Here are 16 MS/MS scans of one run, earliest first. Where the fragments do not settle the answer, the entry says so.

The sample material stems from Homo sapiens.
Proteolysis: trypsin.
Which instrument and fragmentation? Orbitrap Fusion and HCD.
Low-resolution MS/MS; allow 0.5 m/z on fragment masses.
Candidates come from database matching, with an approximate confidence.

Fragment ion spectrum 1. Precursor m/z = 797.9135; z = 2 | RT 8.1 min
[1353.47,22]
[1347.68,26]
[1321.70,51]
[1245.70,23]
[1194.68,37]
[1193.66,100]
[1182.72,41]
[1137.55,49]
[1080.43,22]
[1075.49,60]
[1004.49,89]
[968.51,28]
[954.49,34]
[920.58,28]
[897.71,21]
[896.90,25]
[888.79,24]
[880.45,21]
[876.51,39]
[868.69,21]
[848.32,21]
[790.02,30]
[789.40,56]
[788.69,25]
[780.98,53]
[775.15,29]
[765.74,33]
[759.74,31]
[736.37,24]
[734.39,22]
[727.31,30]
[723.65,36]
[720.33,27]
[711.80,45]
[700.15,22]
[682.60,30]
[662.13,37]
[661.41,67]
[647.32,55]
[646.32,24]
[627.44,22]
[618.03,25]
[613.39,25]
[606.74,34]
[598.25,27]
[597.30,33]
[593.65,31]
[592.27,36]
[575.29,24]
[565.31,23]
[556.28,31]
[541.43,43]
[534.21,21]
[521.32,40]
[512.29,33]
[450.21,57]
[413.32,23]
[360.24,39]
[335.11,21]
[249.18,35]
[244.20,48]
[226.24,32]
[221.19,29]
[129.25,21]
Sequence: no peptide assigned
Measured neutral mass: 1593.812 Da

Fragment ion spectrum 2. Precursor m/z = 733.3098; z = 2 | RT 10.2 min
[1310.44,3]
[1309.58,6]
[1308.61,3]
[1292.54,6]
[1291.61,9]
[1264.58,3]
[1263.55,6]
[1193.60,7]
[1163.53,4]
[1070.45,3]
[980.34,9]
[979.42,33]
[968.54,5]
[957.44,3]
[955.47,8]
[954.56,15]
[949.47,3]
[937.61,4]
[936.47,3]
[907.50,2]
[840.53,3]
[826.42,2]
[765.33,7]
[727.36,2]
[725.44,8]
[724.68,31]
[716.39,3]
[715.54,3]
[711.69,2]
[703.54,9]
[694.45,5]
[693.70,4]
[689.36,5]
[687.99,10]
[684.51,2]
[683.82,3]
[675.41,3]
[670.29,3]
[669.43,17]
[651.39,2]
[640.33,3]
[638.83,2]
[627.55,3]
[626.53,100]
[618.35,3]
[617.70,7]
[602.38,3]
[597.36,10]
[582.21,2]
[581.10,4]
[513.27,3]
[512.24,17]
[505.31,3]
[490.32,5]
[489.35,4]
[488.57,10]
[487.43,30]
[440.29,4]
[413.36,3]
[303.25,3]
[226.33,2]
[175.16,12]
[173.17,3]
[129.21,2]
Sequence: VDC[Carbamidomethyl]DQHSDIAQR, carrying a sodium ion in place of a proton (+21.982 Da) at an undetermined site
How sure: 90%
Measured neutral mass: 1464.605 Da
Peak identities: 175.16 -> y1+ | 303.25 -> y2+ | 487.43 -> y4+ | 488.57 -> y4+ isotope | 512.24 -> b4+ | 513.27 -> b4+ isotope | 602.38 -> y5+ | 640.33 -> b5+ | 683.82 -> y11++ | 689.36 -> y6+ | 724.68 -> parent-H2O++ | 826.42 -> y7+ | 936.47 -> y8-H2O+ | 937.61 -> y8-NH3+ | 954.56 -> y8+ | 955.47 -> y8+ isotope | 979.42 -> b8+ | 980.34 -> b8+ isotope | 1163.53 -> b10+ | 1263.55 -> a11+ | 1291.61 -> b11+ | 1292.54 -> b11+ isotope

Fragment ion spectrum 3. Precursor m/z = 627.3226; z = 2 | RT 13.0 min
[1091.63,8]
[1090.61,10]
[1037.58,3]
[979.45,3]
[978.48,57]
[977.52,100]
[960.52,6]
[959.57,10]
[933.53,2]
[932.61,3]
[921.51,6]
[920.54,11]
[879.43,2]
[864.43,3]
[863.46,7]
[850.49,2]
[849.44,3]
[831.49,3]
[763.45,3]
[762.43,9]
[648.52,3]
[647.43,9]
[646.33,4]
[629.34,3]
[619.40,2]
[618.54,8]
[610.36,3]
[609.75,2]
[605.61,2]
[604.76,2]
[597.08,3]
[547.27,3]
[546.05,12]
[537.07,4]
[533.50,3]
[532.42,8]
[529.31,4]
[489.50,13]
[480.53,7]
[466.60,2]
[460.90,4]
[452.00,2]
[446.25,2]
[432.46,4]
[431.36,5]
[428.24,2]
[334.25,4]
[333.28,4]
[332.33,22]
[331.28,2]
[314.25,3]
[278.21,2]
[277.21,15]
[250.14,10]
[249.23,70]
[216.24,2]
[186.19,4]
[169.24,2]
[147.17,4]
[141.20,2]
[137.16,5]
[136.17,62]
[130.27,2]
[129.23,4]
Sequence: YLGGTDDTVK[Carbamidomethyl]K
How sure: 75%
Lower-ranked matches: anything else (25%)
Measured neutral mass: 1252.631 Da
Peak identities: 129.23 -> y1-H2O+ | 147.17 -> y1+ | 249.23 -> a2+ | 277.21 -> b2+ | 314.25 -> y2-H2O+ | 332.33 -> y2+ | 334.25 -> b3+ | 431.36 -> y3+ | 460.90 -> y8++ | 489.50 -> y9++ | 532.42 -> y4+ | 533.50 -> y4+ isotope | 546.05 -> y10++ | 618.54 -> parent-H2O++ | 629.34 -> y5-H2O+ | 647.43 -> y5+ | 648.52 -> y5+ isotope | 762.43 -> y6+ | 763.45 -> y6+ isotope | 863.46 -> y7+ | 864.43 -> y7+ isotope | 920.54 -> y8+ | 921.51 -> y8+ isotope | 959.57 -> y9-H2O+ | 977.52 -> y9+ | 978.48 -> y9+ isotope | 1090.61 -> y10+ | 1091.63 -> y10+ isotope

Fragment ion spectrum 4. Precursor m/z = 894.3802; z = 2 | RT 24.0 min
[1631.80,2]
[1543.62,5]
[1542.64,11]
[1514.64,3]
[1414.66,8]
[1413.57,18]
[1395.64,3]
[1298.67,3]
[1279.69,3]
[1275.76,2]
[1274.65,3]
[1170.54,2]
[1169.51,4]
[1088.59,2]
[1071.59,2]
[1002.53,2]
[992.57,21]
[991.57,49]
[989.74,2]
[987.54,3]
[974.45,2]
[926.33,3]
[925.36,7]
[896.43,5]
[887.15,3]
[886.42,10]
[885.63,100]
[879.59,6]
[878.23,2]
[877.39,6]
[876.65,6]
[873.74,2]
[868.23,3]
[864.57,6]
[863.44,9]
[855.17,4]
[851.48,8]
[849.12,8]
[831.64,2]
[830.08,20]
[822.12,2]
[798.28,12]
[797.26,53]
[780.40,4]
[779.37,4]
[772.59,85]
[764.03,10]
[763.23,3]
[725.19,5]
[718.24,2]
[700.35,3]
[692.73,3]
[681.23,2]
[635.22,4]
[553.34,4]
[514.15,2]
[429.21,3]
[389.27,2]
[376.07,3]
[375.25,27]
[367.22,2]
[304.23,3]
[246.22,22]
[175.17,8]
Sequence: none found
Measured neutral mass: 1786.746 Da

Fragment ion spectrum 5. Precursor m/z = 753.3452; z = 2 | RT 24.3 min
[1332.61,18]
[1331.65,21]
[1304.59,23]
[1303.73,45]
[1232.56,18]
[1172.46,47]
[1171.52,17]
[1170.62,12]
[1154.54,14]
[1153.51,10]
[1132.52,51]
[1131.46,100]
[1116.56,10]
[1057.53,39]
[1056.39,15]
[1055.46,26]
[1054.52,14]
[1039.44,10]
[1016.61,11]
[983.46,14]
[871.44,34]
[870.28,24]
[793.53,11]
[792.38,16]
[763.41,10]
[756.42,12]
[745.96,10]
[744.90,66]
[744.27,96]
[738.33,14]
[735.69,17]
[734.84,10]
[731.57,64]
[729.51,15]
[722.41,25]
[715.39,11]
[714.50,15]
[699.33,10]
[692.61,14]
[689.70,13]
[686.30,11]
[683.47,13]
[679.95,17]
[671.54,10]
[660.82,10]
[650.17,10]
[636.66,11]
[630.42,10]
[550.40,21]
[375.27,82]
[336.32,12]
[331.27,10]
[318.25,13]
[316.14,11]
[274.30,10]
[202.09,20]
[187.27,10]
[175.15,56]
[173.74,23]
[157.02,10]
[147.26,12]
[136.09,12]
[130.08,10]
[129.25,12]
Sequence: FSTVAGESGSADTVR with a sodium ion in place of a proton (+21.982 Da) (unlocalised)
How sure: 90%
Measured neutral mass: 1504.676 Da
Peak identities: 175.15 -> y1+ | 274.30 -> y2+ | 318.25 -> b3-H2O+ | 336.32 -> b3+ | 375.27 -> y3+ | 679.95 -> y14++ | 686.30 -> a7+ | 744.27 -> parent-H2O++ | 792.38 -> y8+ | 983.46 -> y10-NH3+ | 1016.61 -> b11+ | 1131.46 -> b12+ | 1132.52 -> b12+ isotope | 1153.51 -> y12-NH3+ | 1170.62 -> y12+ | 1232.56 -> b13+ | 1331.65 -> b14+ | 1332.61 -> b14+ isotope

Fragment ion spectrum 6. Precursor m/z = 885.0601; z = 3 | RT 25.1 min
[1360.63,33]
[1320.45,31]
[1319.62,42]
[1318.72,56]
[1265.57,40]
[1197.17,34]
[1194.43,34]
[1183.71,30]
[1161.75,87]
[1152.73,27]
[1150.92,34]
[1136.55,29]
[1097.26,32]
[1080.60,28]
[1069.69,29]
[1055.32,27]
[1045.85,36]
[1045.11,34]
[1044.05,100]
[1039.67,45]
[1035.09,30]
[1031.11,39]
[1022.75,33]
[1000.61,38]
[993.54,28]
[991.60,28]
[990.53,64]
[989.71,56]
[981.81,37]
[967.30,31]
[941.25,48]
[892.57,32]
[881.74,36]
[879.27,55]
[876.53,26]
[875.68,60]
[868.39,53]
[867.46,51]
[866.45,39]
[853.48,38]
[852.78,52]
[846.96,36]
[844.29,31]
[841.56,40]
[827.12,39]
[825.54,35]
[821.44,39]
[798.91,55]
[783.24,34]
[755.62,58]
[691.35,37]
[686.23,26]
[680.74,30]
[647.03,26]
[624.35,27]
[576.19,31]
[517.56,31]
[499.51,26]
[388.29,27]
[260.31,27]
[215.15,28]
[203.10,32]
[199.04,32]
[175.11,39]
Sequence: DSEEDVVETPAVSHDEHTHQEIK with a sodium ion in place of a proton (+21.982 Da) (unlocalised)
How sure: 90%
Measured neutral mass: 2652.158 Da
Peak identities: 175.11 -> a2+ | 203.10 -> b2+ | 260.31 -> y2+ | 576.19 -> b5+ | 680.74 -> y11++ | 755.62 -> y6+ or b20+++ | 798.91 -> b21+++ | 846.96 -> y22+++ | 879.27 -> parent-H2O+++ | 881.74 -> b16++ | 892.57 -> y7+ | 1000.61 -> b18++ | 1039.67 -> y18++ | 1097.26 -> y19++ | 1136.55 -> y9+ | 1152.73 -> y20-H2O++ | 1161.75 -> y20++ | 1194.43 -> b11+ | 1360.63 -> y11+

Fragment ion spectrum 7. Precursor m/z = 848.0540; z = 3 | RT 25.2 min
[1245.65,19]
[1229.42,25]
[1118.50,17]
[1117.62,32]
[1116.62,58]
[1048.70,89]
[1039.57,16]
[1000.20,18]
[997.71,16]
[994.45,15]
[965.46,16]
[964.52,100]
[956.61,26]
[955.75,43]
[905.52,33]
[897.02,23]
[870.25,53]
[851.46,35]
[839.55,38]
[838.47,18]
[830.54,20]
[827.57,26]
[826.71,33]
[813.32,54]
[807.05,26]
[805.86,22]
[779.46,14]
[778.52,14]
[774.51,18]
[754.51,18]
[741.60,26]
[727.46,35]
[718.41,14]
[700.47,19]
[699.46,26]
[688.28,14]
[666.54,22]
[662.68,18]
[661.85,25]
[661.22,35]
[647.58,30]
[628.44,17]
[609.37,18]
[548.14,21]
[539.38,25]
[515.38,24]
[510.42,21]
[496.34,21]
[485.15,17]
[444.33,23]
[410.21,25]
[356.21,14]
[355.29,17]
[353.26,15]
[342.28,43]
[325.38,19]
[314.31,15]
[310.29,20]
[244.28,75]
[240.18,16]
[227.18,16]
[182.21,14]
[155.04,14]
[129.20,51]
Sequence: KAAAPAPEEEM[Carbamidomethyl]DEC[Carbamidomethyl]EQALAAEPK
How sure: 50%
Lower-ranked matches: KAAAPAPEEEMD[Carbamidomethyl]EC[Carbamidomethyl]EQALAAEPK (15%); KAAAPAPEEEMDE[Carbamidomethyl]C[Carbamidomethyl]EQALAAEPK (5%); anything else (30%)
Measured neutral mass: 2541.140 Da
Peak identities for the first candidate: 129.20 -> y1-H2O+ | 182.21 -> b2-H2O+ | 227.18 -> y2-NH3+ | 244.28 -> y2+ | 314.31 -> a4+ | 342.28 -> b4+ | 355.29 -> y3-H2O+ | 444.33 -> y4+ | 510.42 -> b6+ | 515.38 -> y5+ | 628.44 -> y6+ | 699.46 -> y7+ | 718.41 -> b8-H2O+ | 827.57 -> y8+ | 830.54 -> y14-H2O++ | 839.55 -> y14++ | 956.61 -> y9+ | 994.45 -> b10+ | 1116.62 -> y10+ | 1117.62 -> y10+ isotope | 1245.65 -> y11+

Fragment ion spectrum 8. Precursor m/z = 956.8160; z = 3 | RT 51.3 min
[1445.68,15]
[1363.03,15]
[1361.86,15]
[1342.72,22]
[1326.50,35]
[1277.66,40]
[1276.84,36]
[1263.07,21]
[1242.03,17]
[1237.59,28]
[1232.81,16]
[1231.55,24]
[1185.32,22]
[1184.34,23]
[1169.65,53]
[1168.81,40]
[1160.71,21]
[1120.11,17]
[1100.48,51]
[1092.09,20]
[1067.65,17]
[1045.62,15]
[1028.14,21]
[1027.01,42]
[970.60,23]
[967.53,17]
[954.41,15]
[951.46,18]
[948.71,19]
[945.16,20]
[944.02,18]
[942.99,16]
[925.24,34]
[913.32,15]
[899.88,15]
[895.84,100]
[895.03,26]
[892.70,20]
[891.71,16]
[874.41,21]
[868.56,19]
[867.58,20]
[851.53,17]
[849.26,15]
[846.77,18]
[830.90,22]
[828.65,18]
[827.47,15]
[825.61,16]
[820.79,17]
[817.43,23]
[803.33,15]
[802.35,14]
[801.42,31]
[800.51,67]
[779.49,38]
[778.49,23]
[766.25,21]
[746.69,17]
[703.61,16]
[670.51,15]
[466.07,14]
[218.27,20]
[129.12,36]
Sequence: GKPIHHFLGTSTFSQYTVVDENAVAK with a sodium ion in place of a proton (+21.982 Da); the site is not settled
How sure: 40%
Lower-ranked matches: anything else (60%)
Measured neutral mass: 2867.426 Da
Peak identities: 129.12 -> y1-H2O+ | 218.27 -> y2+ | 466.07 -> b8++ | 670.51 -> b6+ | 703.61 -> b13-H2O++ | 779.49 -> y21+++ | 800.51 -> b7-NH3+ | 801.42 -> b7-NH3+ isotope | 817.43 -> b7+ | 851.53 -> b23+++ | 867.58 -> y8+ | 892.70 -> b16-H2O++ | 942.99 -> b17-H2O++ | 1067.65 -> y10+ | 1100.48 -> y20++ | 1168.81 -> y21++ | 1184.34 -> b21++ | 1237.59 -> y22++ | 1276.84 -> b23++ or b12+ | 1326.50 -> b24++ | 1361.86 -> b25++ | 1445.68 -> y13+

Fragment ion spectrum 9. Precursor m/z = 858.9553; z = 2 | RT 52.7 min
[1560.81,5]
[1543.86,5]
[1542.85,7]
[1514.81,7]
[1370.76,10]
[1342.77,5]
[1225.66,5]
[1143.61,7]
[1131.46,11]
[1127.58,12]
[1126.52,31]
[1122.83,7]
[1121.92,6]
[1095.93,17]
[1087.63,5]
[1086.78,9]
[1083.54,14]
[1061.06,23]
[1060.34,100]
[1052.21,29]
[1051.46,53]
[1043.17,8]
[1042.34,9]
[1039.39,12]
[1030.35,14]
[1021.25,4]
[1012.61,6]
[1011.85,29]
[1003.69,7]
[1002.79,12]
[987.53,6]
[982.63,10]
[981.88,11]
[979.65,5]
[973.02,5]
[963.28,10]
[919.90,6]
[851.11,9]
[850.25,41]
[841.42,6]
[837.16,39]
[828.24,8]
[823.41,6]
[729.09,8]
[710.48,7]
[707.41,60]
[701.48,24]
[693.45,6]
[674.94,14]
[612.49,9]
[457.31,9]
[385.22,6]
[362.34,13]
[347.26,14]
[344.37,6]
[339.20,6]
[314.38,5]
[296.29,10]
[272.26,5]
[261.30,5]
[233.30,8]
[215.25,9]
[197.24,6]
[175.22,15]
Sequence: unidentified
Measured neutral mass: 1715.896 Da

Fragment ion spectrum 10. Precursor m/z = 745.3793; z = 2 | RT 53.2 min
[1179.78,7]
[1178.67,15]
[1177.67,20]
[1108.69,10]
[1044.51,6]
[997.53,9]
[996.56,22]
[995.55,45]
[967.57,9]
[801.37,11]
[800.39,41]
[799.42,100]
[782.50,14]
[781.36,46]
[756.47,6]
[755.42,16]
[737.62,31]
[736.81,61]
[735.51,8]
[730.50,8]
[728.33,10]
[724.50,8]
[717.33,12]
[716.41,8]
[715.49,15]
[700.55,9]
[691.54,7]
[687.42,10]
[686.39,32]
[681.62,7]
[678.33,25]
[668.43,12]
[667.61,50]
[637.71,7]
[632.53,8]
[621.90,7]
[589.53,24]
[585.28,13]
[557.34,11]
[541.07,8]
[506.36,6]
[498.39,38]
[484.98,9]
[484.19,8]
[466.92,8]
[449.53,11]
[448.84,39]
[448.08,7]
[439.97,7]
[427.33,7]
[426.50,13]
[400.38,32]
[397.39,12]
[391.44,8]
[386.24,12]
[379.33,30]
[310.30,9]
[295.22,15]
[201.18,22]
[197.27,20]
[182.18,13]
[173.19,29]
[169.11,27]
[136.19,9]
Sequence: M[Oxidation]YHHTIPVISLY
How sure: 99%
Cleavages seen: 9 of 11; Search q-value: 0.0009; Measured neutral mass: 1488.744 Da; Stretches of unproven order: M1-H3
Peak identities: 136.19 -> immonium Y | 182.18 -> y1+ | 295.22 -> y2+ | 400.38 -> b6++ | 448.08 -> b3+ | 448.84 -> b7++ | 498.39 -> b8++ | 557.34 -> a4+ | 585.28 -> b4+ | 686.39 -> b5+ | 687.42 -> b5+ isotope | 691.54 -> y6+ | 736.81 -> parent-H2O++ | 781.36 -> b6-H2O+ | 782.50 -> b6-H2O+ isotope | 799.42 -> b6+ | 800.39 -> b6+ isotope | 967.57 -> a8+ | 995.55 -> b8+ | 996.56 -> b8+ isotope | 1108.69 -> b9+ | 1177.67 -> b10-H2O+ | 1178.67 -> b10-H2O+ isotope

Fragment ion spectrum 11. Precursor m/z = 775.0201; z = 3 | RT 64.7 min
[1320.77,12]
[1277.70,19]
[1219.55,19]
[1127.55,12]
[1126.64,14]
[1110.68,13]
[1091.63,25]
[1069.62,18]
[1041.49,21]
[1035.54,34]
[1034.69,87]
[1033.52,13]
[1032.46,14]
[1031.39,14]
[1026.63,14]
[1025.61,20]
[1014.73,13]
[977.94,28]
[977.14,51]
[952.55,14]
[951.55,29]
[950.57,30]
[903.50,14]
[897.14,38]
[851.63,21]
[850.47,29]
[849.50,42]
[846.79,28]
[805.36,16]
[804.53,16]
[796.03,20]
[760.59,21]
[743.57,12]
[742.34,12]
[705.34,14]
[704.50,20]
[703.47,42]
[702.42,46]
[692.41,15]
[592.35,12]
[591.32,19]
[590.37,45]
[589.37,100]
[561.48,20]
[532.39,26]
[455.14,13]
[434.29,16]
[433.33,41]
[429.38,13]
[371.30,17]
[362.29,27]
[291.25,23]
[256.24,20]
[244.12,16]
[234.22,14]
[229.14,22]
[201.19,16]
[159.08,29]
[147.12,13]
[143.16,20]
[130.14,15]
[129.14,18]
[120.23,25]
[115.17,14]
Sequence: unknown
Measured neutral mass: 2322.038 Da

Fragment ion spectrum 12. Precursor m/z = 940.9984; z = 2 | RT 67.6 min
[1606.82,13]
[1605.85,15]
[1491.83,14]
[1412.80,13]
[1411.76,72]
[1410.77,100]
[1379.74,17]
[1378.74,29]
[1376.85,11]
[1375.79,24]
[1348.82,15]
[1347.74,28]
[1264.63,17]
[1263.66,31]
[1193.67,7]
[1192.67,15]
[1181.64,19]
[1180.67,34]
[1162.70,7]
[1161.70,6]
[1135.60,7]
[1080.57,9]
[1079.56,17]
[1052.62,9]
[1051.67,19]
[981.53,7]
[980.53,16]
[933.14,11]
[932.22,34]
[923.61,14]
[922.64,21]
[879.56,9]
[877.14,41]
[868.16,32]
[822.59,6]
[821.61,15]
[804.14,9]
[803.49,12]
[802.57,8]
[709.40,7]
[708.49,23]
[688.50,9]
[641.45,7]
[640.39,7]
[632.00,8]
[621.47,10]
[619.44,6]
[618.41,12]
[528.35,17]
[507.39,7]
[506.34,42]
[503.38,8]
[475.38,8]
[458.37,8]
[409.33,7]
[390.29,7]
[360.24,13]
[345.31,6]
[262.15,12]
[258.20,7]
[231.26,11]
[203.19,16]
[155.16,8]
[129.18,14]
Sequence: no reliable match
Measured neutral mass: 1879.982 Da

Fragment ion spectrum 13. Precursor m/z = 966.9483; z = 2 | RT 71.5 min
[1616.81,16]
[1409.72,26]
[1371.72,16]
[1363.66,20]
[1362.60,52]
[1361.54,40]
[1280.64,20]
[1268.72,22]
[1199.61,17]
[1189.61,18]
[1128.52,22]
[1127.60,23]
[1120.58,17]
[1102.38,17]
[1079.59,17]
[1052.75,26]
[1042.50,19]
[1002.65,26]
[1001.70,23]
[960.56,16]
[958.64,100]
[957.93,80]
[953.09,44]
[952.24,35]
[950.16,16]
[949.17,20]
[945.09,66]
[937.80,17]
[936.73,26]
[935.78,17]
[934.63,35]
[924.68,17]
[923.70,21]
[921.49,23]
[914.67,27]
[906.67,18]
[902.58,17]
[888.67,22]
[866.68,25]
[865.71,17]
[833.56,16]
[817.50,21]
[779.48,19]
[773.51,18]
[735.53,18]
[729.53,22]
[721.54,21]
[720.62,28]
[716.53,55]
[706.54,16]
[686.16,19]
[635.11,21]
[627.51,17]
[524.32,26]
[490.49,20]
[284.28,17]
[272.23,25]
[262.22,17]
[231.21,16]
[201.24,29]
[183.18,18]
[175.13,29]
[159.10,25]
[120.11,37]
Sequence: WLSDEC[Carbamidomethyl]TNAVVNFLSR plus a sodium ion in place of a proton (+21.982 Da), site not determined
How sure: 90%
Measured neutral mass: 1931.882 Da
Peak identities: 120.11 -> immonium F | 175.13 -> y1+ | 262.22 -> y2+ | 272.23 -> a2+ | 524.32 -> b4+ | 635.11 -> b5-H2O+ | 735.53 -> y6+ | 817.50 -> y7-NH3+ or y14++ | 957.93 -> parent-H2O++ | 1001.70 -> y9-H2O+ | 1002.65 -> y9-NH3+ | 1120.58 -> y10+ | 1280.64 -> y11+ | 1409.72 -> y12+ | 1616.81 -> y14-NH3+

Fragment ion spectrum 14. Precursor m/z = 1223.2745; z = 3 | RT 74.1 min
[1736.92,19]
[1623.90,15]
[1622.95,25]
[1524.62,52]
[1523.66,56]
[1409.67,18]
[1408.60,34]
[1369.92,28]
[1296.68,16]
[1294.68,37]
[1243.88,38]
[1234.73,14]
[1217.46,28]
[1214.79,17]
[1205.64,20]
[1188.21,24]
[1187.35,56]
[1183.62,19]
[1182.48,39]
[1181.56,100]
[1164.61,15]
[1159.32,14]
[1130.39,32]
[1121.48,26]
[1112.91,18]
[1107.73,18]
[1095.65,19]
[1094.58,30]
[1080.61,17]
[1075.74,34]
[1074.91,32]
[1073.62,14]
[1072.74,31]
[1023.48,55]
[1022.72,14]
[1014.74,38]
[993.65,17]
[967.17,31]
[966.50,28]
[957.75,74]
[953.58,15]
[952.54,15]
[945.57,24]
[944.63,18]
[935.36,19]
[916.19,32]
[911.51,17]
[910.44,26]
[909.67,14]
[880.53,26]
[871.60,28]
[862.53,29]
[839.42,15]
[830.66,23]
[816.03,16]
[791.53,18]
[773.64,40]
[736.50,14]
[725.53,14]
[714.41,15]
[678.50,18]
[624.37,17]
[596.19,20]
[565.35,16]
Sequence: VEEEHTNAIGTLHGGLTATLVDNISTMALLC[Carbamidomethyl]TER via the M+1 peak
How sure: 75%
Lower-ranked matches: VEEEHTNAIGTLHGGLTATLVDN[Deamidated]ISTMALLC[Carbamidomethyl]TER (10%)
Measured neutral mass: 3666.802 Da (M+1 peak)
Peak identities for the first candidate: 565.35 -> y4+ | 624.37 -> b5+ | 773.64 -> b15++ | 791.53 -> y6+ | 839.42 -> b7+ | 862.53 -> y7+ | 871.60 -> b17-H2O++ | 880.53 -> b17++ | 910.44 -> b8+ | 911.51 -> b8+ isotope | 916.19 -> b18++ | 945.57 -> y17-H2O++ | 966.50 -> b19++ | 993.65 -> y8+ | 1023.48 -> b9+ | 1072.74 -> b21++ | 1080.61 -> b10+ | 1094.58 -> y9+ | 1095.65 -> y9+ isotope | 1130.39 -> b22++ | 1181.56 -> y10+ or b11+ | 1187.35 -> y22++ or b23++ | 1234.73 -> b24-H2O++ or y23-H2O++ | 1243.88 -> y23++ or b24++ | 1294.68 -> y11+ or b12+ | 1408.60 -> y12+ | 1409.67 -> y12+ isotope | 1523.66 -> y13+ | 1524.62 -> y13+ isotope | 1622.95 -> y14+ or b31-H2O++

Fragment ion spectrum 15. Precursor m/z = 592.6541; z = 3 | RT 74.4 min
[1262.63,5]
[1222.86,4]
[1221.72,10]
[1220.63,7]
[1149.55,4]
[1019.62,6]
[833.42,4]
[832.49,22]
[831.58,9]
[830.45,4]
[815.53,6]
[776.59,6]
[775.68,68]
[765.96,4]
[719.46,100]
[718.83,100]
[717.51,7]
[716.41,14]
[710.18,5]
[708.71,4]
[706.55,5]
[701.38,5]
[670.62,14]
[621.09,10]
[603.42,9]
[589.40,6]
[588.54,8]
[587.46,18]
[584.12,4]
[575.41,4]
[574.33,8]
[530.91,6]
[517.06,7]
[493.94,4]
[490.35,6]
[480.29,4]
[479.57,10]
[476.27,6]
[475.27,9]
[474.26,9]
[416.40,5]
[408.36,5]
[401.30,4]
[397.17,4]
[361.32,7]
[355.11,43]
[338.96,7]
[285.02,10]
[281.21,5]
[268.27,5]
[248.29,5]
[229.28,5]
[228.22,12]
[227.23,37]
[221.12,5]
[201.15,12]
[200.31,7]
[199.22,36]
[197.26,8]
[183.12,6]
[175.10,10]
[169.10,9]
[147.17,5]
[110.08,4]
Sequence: LLIPVAEGMNEIWLR, carrying a sodium ion in place of a proton (+21.982 Da) at an undetermined site
How sure: 90%
Measured neutral mass: 1774.940 Da
Peak identities: 175.10 -> y1+ | 199.22 -> a2+ | 227.23 -> b2+ | 408.36 -> b8++ | 474.26 -> y3+ | 530.91 -> b10++ | 587.46 -> y4+ | 588.54 -> y4+ isotope | 621.09 -> y10++ | 670.62 -> y11++ | 716.41 -> y5+ | 717.51 -> y5+ isotope | 718.83 -> y12++ | 775.68 -> y13++ | 815.53 -> b8+ | 830.45 -> y6+

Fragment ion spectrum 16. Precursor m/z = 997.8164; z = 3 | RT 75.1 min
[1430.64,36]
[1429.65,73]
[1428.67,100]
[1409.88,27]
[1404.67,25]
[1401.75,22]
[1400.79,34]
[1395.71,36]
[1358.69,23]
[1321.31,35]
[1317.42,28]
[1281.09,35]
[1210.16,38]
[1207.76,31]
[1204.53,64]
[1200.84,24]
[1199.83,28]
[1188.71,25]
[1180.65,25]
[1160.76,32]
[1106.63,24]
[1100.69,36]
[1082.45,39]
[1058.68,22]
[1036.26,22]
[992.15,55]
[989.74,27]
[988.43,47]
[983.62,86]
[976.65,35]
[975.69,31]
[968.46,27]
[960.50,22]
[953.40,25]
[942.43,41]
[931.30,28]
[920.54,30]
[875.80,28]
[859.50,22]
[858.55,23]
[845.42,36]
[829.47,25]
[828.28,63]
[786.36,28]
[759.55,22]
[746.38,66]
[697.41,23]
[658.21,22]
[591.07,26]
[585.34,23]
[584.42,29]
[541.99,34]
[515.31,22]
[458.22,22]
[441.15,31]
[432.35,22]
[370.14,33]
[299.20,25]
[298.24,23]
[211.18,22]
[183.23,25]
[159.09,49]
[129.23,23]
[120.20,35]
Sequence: none found
Measured neutral mass: 2990.427 Da